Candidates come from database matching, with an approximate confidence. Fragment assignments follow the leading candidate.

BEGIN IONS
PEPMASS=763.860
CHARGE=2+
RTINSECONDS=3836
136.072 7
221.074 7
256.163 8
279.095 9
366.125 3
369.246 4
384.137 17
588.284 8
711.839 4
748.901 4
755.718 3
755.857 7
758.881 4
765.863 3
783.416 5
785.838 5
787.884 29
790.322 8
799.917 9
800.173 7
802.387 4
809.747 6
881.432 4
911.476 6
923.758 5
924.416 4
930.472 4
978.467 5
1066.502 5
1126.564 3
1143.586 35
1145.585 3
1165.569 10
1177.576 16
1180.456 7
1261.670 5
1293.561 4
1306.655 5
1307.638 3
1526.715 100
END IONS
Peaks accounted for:
y2 +DS 221.074
y3 +Y 384.137
b3 +AAL 256.163
b4 +L 369.246
b9 930.472
b11 +NV 1143.586
b12 +Y 1306.655
y3-H2O 366.125
b11-NH3 1126.564
immonium Y 136.072
Likeliest peptide: AALLNDNFANVYDS
Match confidence: very likely
Modifications: none | Theoretical neutral mass: 1525.7049 Da | Intensity explained: 24% | Backbone bonds with an ion: 5 of 13 | Protein match: Small ribosomal subunit protein eS8 (rps8e, A0A1R4A6K2) | Position in protein: 54-67 | Protein's organism: Cuniculiplasma divulgatum | Neutral mass: 1525.705 Da | Termini: one end was not made by the enzyme | Stretches of unproven order: A1-L3, N5-A9, N10-V11, D13-S14

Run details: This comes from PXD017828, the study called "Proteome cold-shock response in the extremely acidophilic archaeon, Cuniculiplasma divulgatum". The sample derives from Cuniculiplasma divulgatum. Recorded for this sample: strain: S5 (JCM 30642T); material: cells; medium: modified DSMZ medium 88. Digestion: trypsin.